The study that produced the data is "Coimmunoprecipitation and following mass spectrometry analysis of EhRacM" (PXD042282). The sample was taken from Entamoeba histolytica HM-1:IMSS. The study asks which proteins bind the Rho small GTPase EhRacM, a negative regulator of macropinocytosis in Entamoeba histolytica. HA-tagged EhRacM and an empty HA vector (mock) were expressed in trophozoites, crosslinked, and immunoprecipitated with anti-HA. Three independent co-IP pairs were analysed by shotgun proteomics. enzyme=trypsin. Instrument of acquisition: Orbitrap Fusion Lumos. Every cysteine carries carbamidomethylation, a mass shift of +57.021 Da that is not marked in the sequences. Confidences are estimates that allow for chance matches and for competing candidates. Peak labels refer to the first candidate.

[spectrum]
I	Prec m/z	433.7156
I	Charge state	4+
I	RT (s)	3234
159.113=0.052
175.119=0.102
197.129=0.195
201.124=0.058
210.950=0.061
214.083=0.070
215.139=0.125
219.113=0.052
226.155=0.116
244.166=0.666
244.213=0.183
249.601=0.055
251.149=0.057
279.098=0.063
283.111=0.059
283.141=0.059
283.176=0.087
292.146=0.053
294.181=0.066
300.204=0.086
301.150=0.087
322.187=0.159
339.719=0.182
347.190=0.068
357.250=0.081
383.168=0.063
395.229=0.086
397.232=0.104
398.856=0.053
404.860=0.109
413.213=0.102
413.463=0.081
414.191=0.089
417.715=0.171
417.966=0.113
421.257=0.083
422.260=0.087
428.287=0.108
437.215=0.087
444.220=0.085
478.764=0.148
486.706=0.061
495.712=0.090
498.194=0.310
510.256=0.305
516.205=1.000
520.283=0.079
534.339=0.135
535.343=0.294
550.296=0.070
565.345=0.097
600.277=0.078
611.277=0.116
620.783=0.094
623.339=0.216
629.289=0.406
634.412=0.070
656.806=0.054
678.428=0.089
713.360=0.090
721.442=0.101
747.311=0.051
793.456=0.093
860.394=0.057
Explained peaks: y2 at 244.17, y3 at 357.25, y4 at 428.29, y5 at 565.35, y5++ at 283.18, y6 at 678.43, y6++ at 339.72, y7 at 793.46, y7++ at 397.23, y8++ at 478.76, b4 at 516.21, b5 at 629.29, y2-H2O at 226.16, b3-H2O at 383.17, b4-H2O at 498.19, b4-H2O++ at 249.60, b5-H2O at 611.28, p-CH4SO++++ at 417.72, internal-LH at 251.15, internal-YD at 279.10, internal-LHA at 322.19, internal-DLHA at 437.22, p-CH4SO++++ isotope at 417.97
What it could be:
* ERDDLM(+15.99)YDLHALPK - 0.99
Modified residues: oxidation on M6 | Formula: C75H118N20O25S | Intensity explained: 52% | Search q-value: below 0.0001 | Precursor neutral mass: 1730.833 Da | Order not fixed by the main ion series: E1-D4, P13-K14